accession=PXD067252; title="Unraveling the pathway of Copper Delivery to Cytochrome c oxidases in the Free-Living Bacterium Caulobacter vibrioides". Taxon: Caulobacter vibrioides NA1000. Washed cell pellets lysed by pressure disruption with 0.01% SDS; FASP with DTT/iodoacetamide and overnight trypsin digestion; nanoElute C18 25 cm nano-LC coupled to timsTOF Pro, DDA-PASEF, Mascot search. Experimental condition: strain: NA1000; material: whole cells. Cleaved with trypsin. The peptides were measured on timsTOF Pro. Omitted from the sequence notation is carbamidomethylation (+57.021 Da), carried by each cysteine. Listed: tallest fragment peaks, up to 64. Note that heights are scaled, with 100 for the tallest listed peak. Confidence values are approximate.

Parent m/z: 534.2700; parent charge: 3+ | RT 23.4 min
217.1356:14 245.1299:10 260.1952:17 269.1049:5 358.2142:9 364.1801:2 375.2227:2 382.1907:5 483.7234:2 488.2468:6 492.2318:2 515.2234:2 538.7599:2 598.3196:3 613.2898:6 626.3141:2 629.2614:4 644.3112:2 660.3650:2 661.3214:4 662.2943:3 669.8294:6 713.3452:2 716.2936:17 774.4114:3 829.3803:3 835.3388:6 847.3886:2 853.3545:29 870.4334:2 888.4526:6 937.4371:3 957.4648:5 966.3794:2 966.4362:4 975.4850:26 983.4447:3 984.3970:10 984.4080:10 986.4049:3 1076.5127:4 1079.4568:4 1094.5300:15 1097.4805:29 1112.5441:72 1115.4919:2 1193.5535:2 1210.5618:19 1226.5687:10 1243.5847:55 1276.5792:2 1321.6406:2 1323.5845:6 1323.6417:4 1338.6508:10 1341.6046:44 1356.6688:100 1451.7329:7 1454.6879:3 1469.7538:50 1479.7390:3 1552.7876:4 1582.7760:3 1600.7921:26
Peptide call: MLLMHSNNREDIK, 99%
Modified residues: none
Explained intensity: 74%
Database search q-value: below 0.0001
Source protein: Elongation factor G (fusA, B8H414)
Protein positions: 355-367
Residues the ladder does not order: R9-E10
Fragment annotation: y11 1356.6688, y9 1112.5441, y10 1243.5847, y12 1469.7538, b11 1341.6046, prec 1600.7921, y8 975.4850, y2 260.1952, y9-H2O 1094.5300, a2 217.1356, y11-H2O 1338.6508, b10 1226.5687, b2 245.1299, b3 358.2142, y12-H2O 1451.7329, y7 888.4526, b11-H2O 1323.5845, y8 2+ 488.2468, y11-H2O 2+ 669.8294, y10-H2O 2+ 613.2898, LMH internal 382.1907, y8-H2O 957.4648, MH internal 269.1049, b12 1454.6879, a5 598.3196, b11-H2O 2+ 662.2943, y6 774.4114, b5 626.3141, y7-H2O 870.4334, NRED internal 515.2234, b6 713.3452, y3 375.2227, y5 660.3650